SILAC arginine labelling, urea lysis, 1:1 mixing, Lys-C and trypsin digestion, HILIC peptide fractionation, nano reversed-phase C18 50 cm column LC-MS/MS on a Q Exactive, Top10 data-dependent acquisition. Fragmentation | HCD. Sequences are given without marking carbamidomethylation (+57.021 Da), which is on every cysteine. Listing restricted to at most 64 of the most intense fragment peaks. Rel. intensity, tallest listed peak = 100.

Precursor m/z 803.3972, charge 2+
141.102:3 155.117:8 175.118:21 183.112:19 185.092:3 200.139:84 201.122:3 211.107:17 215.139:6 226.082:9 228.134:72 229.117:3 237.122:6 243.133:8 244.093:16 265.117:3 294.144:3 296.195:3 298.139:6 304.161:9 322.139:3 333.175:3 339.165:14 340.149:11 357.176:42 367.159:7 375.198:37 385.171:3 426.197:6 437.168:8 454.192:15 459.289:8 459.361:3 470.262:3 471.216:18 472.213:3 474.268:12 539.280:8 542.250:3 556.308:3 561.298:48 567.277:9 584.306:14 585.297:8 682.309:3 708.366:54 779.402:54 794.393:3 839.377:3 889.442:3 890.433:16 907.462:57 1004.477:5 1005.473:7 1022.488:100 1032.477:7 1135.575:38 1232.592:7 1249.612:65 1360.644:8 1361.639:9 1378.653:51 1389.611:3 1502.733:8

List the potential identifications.
NLENLDQAFSVAER
Reliability: 0.99

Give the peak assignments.
y1 175.118, a2 200.139, LD-CO internal 201.122, b2-NH3 211.107, LE-CO internal 215.139, EN-H2O internal 226.082, b2 228.134, LD internal 229.117, LE internal 243.133, EN internal 244.093, y2 304.161, b3-H2O 339.165, b3-NH3 340.149, b3 357.176, y3 375.198, b4-NH3 454.192, LENL internal 470.262, b4 471.216, y4 474.268, a5 556.308, y5 561.298, b5-NH3 567.277, b5 584.306, b6-NH3 682.309, y6 708.366, y7 779.402, precursor-H2O++ 794.393, y8-NH3 890.433, y8 907.462, y9-H2O 1004.477, y9 1022.488, y10 1135.575, y11-NH3 1232.592, y11 1249.612, y12-H2O 1360.644, y12-NH3 1361.639, y12 1378.653